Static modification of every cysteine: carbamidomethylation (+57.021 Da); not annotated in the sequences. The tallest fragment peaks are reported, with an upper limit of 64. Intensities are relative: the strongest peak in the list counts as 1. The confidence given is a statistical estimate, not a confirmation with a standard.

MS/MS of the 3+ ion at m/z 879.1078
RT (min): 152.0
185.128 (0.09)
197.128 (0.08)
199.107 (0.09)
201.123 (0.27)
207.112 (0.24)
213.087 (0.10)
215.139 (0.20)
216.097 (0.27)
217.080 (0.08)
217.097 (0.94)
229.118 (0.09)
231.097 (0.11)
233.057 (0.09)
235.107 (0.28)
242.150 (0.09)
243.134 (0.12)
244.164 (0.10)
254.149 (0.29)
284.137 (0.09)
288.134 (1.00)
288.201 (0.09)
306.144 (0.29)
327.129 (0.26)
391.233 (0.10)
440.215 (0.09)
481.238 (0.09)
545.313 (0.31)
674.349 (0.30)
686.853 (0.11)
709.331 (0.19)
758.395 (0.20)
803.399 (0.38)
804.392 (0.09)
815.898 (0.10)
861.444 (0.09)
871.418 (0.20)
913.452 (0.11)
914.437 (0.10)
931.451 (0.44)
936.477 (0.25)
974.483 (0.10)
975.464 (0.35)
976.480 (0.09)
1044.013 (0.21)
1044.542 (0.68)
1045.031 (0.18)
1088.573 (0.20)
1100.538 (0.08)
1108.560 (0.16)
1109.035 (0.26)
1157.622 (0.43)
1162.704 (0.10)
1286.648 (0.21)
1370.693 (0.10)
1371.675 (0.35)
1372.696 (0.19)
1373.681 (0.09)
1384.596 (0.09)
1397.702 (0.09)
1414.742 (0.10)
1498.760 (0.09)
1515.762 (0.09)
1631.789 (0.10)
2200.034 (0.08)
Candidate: FSALESQLQDTQELLQEENRQK selected as M+1 (prob. 0.90)
Mods: none | Chemical formula: C111H180N32O42 | Calculated monoisotopic mass: 2633.2933 Da | Matched intensity: 63% | Bond coverage: 15 of 21 | Taxon: Homo sapiens | Observed mass: 2634.302 Da (M+1 peak)
Assigned peaks: int. AL = 185.128, a2 = 207.112, int. LE-CO = 215.139, int. SQ = 216.097, int. ES = 217.080, b2-H2O = 217.097, b2 = 235.107, int. QL = 242.150, int. LE = 243.134, b3-H2O = 288.134, b3 = 306.144, y4 = 545.313, y5 = 674.349, y12 2+ = 758.395, y6 = 803.399, y13 2+ = 815.898, y14-NH3 2+ = 871.418, y7-H2O = 913.452, y7-NH3 = 914.437, y7 = 931.451, y15 2+ = 936.477, y17 2+ = 1044.013, y8 = 1044.542, y18 2+ = 1108.560, y9 = 1157.622, y10 = 1286.648, y11-NH3 = 1397.702, y11 = 1414.742, y12-NH3 = 1498.760, y12 = 1515.762

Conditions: The analysed material came from Homo sapiens. Sample conditions: material: colon mucosa biopsy; clinical group: rheumatoid arthritis, gastrointestinal healthy; method: label-free LC-MS/MS, Q Exactive Plus, positive DDA. Frag. method: HCD.